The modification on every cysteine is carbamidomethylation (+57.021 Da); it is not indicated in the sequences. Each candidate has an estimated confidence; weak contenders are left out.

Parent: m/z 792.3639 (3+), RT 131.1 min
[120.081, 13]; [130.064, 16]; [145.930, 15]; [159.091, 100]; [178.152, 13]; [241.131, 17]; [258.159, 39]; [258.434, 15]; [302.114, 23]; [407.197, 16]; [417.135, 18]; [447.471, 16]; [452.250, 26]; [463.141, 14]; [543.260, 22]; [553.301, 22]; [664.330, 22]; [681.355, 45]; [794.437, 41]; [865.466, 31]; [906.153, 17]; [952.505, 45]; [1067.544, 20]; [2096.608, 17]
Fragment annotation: y4 452.25 | y5 553.30 | y6 681.36 | y7 794.44 | y8 865.47 | y9 952.51 | y10 1067.54 | y6-NH3 664.33 | b5-H2O 543.26 | a2 258.16 | internal-DW 302.11 | imm(F) 120.08 | imm(W) 159.09
Top candidate: WVSTSVESMDWDSAIQTGFTK (fairly confident)
Bonds covered: 7 of 20 | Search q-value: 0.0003 | Protein: Heme-binding protein 2 (HEBP2, Q9Y5Z4) | Residues: 48-68 | Taxon: Homo sapiens

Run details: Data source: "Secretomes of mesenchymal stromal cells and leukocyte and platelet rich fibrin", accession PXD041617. Sampled organism(s): Homo sapiens. Digestion of the proteins employed trypsin. The measurements used LTQ Orbitrap Elite as the mass spectrometer and HCD for fragmentation.